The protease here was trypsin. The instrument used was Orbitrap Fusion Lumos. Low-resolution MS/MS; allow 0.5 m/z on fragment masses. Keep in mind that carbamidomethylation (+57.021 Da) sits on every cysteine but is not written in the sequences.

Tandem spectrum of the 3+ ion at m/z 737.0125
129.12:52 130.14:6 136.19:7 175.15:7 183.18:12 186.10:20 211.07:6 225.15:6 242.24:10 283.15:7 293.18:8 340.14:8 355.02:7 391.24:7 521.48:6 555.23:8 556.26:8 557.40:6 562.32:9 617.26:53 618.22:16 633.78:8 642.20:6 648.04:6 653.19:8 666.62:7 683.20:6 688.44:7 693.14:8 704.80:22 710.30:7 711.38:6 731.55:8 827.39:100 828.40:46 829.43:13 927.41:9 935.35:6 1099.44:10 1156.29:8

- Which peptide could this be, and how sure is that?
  {"KLS[Phospho]EDGVTDGDGKPIPESER": "good", "KLSEDGVT[Phospho]DGDGKPIPESER": "speculative"}

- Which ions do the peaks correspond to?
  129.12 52 n/a
130.14 6 n/a
136.19 7 n/a
175.15 7 y1
183.18 12 n/a
186.10 20 n/a
211.07 6 n/a
225.15 6 b2-NH3
242.24 10 b2
283.15 7 n/a
293.18 8 n/a
340.14 8 n/a
355.02 7 n/a
391.24 7 n/a
521.48 6 n/a
555.23 8 b5-H3PO4 or y10-H2O²⁺
556.26 8 n/a
557.40 6 n/a
562.32 9 n/a
617.26 53 y5
618.22 16 y5 13C
633.78 8 n/a
642.20 6 n/a
648.04 6 n/a
653.19 8 b5
666.62 7 n/a
683.20 6 n/a
688.44 7 n/a
693.14 8 b6-NH3
704.80 22 precursor-H3PO4³⁺
710.30 7 b6
711.38 6 n/a
731.55 8 n/a
827.39 100 y7
828.40 46 y7 13C
829.43 13 n/a
927.41 9 b9-H3PO4
935.35 6 y18-H3PO4²⁺
1099.44 10 b11-H3PO4
1156.29 8 n/a

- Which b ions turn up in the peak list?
  b2, b5 and b6.